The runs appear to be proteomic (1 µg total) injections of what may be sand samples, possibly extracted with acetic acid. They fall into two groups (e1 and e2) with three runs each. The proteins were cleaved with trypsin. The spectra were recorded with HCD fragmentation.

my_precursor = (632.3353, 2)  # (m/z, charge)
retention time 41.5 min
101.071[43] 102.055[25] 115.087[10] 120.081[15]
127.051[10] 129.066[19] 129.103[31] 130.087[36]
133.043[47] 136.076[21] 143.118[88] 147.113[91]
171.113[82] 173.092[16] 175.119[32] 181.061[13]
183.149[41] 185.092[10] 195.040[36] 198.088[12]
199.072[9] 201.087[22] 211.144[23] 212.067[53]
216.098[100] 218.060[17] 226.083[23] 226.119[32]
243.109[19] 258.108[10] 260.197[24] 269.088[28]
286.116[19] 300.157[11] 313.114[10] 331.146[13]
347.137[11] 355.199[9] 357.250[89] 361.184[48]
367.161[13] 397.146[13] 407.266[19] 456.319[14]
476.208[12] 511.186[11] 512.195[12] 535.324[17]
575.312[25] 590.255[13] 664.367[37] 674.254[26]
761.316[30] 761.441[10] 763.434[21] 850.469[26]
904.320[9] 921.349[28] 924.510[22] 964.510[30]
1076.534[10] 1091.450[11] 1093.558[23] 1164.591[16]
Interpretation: VAENSVEQFIK, high
Mods: none
Mass error: +4.3 ppm
Share of listed intensity explained: 38%
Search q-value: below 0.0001
Fragment ions:
* 101.07 = imm(Q)
* 102.06 = imm(E)
* 120.08 = imm(F)
* 129.10 = y1-H2O
* 130.09 = y1-NH3
* 143.12 = a2
* 147.11 = y1
* 171.11 = b2
* 260.20 = y2
* 300.16 = b3
* 407.27 = y3
* 535.32 = y4
* 664.37 = y5
* 763.43 = y6
* 850.47 = y7
* 964.51 = y8
* 1076.53 = y9-NH3
* 1093.56 = y9
* 1164.59 = y10
Probable co-eluting peptide: TNMPSVASQNQLC(+57.02)GLC(+57.02)GNNDGER/4 at m/z 631.28, with y1 175.12, b2 216.10, b3 347.14, y3 361.18, y4 476.21, y5 590.26, y7 761.32, y8 921.35, y10 1091.45